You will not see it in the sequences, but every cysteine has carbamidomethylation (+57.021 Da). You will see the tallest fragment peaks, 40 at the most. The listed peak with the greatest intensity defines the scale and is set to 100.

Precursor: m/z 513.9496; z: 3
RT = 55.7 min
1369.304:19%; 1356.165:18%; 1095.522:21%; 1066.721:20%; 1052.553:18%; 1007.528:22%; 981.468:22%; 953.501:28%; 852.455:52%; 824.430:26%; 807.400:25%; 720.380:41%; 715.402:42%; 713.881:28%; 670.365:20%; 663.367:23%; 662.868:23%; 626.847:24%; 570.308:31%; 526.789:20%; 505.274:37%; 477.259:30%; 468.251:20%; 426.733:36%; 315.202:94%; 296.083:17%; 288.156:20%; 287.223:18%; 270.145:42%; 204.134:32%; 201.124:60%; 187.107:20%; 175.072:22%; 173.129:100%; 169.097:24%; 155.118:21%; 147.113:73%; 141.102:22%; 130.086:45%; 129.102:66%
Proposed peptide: LSSLSVTHDATLPAK (99%)
Modified residues: none; Chemical formula: C67H114N18O23; Calculated monoisotopic mass: 1538.8304 Da; Matched intensity: 70%; Protein's organism: Trichoplusia ni; Residues whose order the peaks leave open: D9-L12, P13-A14
Interpreted peaks:
129.102,y1-H2O
130.086,y1-NH3
141.102,PA-CO internal
147.113,y1
169.097,PA internal
173.129,a2
175.072,SS internal
187.107,SV internal
201.124,b2
270.145,b3-H2O
288.156,b3
315.202,y3
426.733,y8^2
468.251,y9-H2O^2
477.259,y9^2
526.789,y10^2
570.308,y11^2
626.847,y12^2
670.365,y13^2
713.881,y14^2
715.402,y7
852.455,y8
953.501,y9

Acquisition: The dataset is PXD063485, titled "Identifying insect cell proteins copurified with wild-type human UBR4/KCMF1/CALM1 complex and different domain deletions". Species of origin: Trichoplusia ni. The sample: strain: High Five cells; material: purified recombinant human UBR4/KCMF1/CALM1 complex with copurified insect proteins; extract: HisTrap affinity and size-exclusion purification. Digestion of the proteins employed trypsin. The measurements used Orbitrap Exploris 480 as the mass spectrometer and HCD for fragmentation.